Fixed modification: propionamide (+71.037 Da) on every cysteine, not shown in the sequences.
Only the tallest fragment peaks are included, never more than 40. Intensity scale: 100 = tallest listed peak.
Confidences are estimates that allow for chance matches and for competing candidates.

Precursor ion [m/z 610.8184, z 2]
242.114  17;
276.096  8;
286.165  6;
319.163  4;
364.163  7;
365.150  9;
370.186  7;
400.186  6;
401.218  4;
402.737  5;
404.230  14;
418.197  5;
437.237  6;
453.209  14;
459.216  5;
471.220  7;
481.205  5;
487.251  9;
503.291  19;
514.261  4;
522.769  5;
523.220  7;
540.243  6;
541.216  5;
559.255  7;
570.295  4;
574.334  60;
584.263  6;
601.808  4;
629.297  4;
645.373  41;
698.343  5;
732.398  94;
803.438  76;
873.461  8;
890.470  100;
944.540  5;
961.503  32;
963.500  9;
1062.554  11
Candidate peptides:
* ASTASASAAVSAAR | very high
Modifications: none | Precursor error: +5.4 ppm | Cleavages seen: 9 of 13 | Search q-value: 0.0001 | Protein match: Serine/threonine-protein kinase MARK2 (MARK2, Q7KZI7) | Location: 513-526 | Observed mass: 1219.622 Da | Residues the ladder does not order: A1-S2, S11-R14
Peak identities: 242.11 -> b(3)-H2O | 400.19 -> b(5)-H2O | 404.23 -> y(4) | 418.20 -> b(5) | 471.22 -> b(6)-H2O | 503.29 -> y(5) | 522.77 -> y(12)-H2O 2+ | 574.33 -> y(6) | 601.81 -> precursor-H2O 2+ | 629.30 -> b(8)-H2O | 645.37 -> y(7) | 732.40 -> y(8) | 803.44 -> y(9) | 890.47 -> y(10) | 961.50 -> y(11) | 1062.55 -> y(12)

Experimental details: Derived from Homo sapiens. Conditions of this sample: material: cerebral cortex; clinical group: Alzheimer disease; extract: sarkosyl-insoluble fraction. Protease: trypsin. Acquired on timsTOF Pro.